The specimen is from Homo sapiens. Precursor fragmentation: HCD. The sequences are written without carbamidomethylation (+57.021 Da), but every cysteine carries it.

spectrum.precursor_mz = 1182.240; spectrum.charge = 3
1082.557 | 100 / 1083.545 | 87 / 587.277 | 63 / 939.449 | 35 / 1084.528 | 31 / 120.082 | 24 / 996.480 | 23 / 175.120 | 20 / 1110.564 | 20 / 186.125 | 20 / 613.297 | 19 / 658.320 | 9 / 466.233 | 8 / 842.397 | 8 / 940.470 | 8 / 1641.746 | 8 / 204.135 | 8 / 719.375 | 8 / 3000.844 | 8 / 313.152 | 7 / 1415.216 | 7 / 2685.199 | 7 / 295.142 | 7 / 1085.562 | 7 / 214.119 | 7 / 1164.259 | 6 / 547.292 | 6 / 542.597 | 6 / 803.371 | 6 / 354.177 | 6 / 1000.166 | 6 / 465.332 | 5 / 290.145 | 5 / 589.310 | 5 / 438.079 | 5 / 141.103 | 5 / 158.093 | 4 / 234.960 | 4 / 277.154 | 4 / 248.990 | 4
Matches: {"LKNQDEINKNVMSAFGLTDDQVSGPPSAPAEDR selected as M+1": "doubtful", "LKNQDEINKN[Deamidated]VMSAFGLTDDQVSGPPSAPAEDR": "doubtful", "LKN[Deamidated]QDEINKNVMSAFGLTDDQVSGPPSAPAEDR": "doubtful", "LKNQDEIN[Deamidated]KNVMSAFGLTDDQVSGPPSAPAEDR": "doubtful"}
Ion assignments (top candidate): {"y1": 175.12, "y2": 290.15, "y5": 587.28, "y6": 658.32, "y8": 842.40, "y9": 939.45, "y10": 996.48, "y16": 1641.75, "y1-NH3": 158.09, "imm F": 120.08}